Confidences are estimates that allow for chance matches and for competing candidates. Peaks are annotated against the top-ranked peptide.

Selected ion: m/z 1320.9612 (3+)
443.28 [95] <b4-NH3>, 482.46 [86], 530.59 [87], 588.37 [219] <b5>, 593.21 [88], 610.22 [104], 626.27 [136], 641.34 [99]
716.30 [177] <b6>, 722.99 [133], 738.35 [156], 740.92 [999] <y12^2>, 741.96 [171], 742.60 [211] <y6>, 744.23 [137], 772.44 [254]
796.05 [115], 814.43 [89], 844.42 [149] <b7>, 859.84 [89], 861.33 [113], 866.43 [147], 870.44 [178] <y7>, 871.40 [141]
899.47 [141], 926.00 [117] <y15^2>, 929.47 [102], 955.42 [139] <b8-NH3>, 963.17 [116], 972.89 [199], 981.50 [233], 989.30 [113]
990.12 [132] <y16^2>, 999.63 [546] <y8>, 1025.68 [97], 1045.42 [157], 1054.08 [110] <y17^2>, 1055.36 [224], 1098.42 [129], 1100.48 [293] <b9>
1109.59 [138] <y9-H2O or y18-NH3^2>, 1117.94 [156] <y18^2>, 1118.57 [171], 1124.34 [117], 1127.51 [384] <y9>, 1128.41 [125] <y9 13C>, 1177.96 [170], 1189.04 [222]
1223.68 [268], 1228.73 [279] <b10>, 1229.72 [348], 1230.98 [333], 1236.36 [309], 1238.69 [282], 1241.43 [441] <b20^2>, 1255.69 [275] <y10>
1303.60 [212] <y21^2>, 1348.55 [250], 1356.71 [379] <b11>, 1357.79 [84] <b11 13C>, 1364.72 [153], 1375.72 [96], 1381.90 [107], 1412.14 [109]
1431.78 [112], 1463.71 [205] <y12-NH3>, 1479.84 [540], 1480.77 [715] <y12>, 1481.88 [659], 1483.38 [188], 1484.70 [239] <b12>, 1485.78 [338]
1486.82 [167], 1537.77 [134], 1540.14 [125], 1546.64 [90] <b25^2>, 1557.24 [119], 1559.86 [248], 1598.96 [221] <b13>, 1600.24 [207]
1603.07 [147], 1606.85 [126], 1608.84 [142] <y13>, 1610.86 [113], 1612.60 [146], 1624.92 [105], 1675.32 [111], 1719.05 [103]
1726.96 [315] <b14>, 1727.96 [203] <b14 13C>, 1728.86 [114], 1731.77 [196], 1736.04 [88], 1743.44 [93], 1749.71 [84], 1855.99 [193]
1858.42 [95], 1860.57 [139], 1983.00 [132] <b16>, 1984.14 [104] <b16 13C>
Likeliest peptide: FQALQQQQQQQQNQQQQNQQPQQQQ[Deamidated]QQQQNPK
Certainty: unlikely
Lower-ranked matches: FQALQQQQQQQQNQQQQNQQPQQQQQ[Deamidated]QQQNPK [unlikely]; FQALQQQQQQQQNQQQQNQQPQQQQQQQQN[Deamidated]PK [unlikely]; FQALQQQQQQQQNQQQQNQQPQQQQQQQ[Deamidated]QNPK [unlikely]
Neutral mass: 3959.862 Da

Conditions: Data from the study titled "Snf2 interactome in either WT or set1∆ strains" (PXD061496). The sample derives from Saccharomyces cerevisiae. Conditions of this sample: material: Snf2-GFP affinity purification; extract: GFP nanobody pull-down, in-gel trypsin digest. Protein cleavage by trypsin. Acquired on Orbitrap Fusion. The fragment scans are low resolution (about ±0.5 m/z).